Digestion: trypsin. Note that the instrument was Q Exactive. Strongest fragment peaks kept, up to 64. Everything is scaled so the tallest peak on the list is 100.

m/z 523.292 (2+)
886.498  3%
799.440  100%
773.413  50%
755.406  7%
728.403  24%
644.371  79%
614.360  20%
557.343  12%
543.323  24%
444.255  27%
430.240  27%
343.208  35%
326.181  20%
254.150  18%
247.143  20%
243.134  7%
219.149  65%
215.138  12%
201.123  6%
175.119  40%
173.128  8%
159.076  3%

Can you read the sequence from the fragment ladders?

For precursor m/z 523.292 and charge 2+: neutral mass 1044.569 Da.

Take water plus a proton (19.018) as the start and read the y series from the C-terminus:
y1 175.119: +156.101 = R
y3 343.208: +168.089 = a gap (could be A + P, in either order)
y4 430.240: +87.032 = S
y5 543.323: +113.083 = L/I
y6 614.360: +71.037 = A
y7 728.403: +114.043 = N
y8 799.440: +71.037 = A
Mass difference, last y ion to MH+: 246.14 = a gap (could be F + V, in either order)

These steps get as far as <246.14>ANALS<168.089>R, leaving the gaps open. I and L are not distinguished.

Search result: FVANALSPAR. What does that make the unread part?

- FV: calculated 246.137, observed 246.14
- PA: calculated 168.090, observed 168.089
Its calculated mass is 1044.572 Da, and the precursor gives 1044.569.

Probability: 0.99
Peak annotations: 799.440 (y8), 219.149 (a2), 175.119 (y1), 343.208 (y3), 430.240 (y4), 543.323 (y5), 728.403 (y7), 326.181 (y3-NH3), 614.360 (y6), 247.143 (b2), 173.128 (int(LS-CO)), 201.123 (int(LS))